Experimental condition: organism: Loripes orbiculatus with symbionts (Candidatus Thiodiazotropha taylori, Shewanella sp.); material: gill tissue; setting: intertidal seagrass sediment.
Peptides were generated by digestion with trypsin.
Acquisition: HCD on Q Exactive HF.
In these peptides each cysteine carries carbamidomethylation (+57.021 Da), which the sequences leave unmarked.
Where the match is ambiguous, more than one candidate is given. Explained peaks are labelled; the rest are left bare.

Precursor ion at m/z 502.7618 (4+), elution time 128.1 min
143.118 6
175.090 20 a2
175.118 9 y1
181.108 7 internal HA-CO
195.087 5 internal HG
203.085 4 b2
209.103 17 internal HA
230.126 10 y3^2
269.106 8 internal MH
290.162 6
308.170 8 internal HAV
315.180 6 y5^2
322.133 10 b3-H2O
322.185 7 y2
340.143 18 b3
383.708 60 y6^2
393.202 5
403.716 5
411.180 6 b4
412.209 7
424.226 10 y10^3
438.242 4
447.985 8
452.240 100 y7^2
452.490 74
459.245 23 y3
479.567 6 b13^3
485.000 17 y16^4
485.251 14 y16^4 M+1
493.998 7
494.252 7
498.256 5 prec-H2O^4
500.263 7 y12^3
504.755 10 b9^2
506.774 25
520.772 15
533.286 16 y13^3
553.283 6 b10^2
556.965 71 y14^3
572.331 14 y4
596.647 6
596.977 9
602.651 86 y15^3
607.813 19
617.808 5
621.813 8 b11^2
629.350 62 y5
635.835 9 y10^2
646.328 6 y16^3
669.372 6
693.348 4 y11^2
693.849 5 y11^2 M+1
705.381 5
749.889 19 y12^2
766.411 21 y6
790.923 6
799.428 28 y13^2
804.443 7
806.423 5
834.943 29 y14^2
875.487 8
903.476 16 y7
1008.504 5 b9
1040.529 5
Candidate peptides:
* AMHAVLDRNPHHGIHFR [0.99]
Matched intensity: 76%; Cleavages seen: 15 of 16; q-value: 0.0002; Observed mass: 2007.018 Da; Residues the ladder does not order: R8-N9